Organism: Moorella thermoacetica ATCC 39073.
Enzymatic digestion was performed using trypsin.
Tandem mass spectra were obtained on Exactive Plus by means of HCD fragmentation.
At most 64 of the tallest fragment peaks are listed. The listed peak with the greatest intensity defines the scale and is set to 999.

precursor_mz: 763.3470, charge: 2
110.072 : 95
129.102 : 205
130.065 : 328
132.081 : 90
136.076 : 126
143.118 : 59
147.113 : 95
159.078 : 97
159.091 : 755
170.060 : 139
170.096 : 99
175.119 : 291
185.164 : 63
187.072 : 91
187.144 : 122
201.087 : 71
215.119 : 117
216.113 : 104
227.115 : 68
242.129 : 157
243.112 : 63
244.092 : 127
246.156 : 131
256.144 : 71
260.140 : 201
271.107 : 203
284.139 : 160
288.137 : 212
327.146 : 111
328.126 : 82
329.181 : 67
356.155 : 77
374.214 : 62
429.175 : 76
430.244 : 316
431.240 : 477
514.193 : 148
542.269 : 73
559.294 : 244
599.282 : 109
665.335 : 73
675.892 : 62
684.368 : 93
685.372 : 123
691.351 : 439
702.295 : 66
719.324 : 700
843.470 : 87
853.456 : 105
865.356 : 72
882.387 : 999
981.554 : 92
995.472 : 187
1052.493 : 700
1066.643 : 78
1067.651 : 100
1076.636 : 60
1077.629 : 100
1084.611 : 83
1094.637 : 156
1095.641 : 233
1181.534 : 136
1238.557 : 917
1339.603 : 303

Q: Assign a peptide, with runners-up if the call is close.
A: WTGEGLYC[Carbamidomethyl]QGQAR
Est. probability: 99%

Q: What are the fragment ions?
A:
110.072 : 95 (n/a)
129.102 : 205 (n/a)
130.065 : 328 (n/a)
132.081 : 90 (n/a)
136.076 : 126 (Y immonium)
143.118 : 59 (n/a)
147.113 : 95 (n/a)
159.078 : 97 (int(TG))
159.091 : 755 (W immonium)
170.060 : 139 (n/a)
170.096 : 99 (n/a)
175.119 : 291 (y1)
185.164 : 63 (n/a)
187.072 : 91 (int(GE))
187.144 : 122 (n/a)
201.087 : 71 (n/a)
215.119 : 117 (n/a)
216.113 : 104 (n/a)
227.115 : 68 (n/a)
242.129 : 157 (n/a)
243.112 : 63 (n/a)
244.092 : 127 (int(GEG))
246.156 : 131 (y2)
256.144 : 71 (n/a)
260.140 : 201 (a2)
271.107 : 203 (n/a)
284.139 : 160 (n/a)
288.137 : 212 (b2)
327.146 : 111 (b3-H2O)
328.126 : 82 (n/a)
329.181 : 67 (n/a)
356.155 : 77 (n/a)
374.214 : 62 (y3)
429.175 : 76 (n/a)
430.244 : 316 (n/a)
431.240 : 477 (n/a)
514.193 : 148 (n/a)
542.269 : 73 (y5-NH3)
559.294 : 244 (y5)
599.282 : 109 (n/a)
665.335 : 73 (n/a)
675.892 : 62 (n/a)
684.368 : 93 (n/a)
685.372 : 123 (n/a)
691.351 : 439 (n/a)
702.295 : 66 (y6-NH3)
719.324 : 700 (y6)
843.470 : 87 (n/a)
853.456 : 105 (n/a)
865.356 : 72 (y7-NH3)
882.387 : 999 (y7)
981.554 : 92 (n/a)
995.472 : 187 (y8)
1052.493 : 700 (y9)
1066.643 : 78 (n/a)
1067.651 : 100 (n/a)
1076.636 : 60 (n/a)
1077.629 : 100 (n/a)
1084.611 : 83 (n/a)
1094.637 : 156 (n/a)
1095.641 : 233 (n/a)
1181.534 : 136 (y10)
1238.557 : 917 (y11)
1339.603 : 303 (y12)

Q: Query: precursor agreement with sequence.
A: The calculated m/z equals 763.3463; accordingly, the error equals +1.0 ppm.

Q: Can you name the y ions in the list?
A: y1, y2, y3, y5, y6, y7, y8, y9, y10, y11 and y12.

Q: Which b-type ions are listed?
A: b2.

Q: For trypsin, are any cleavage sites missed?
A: No.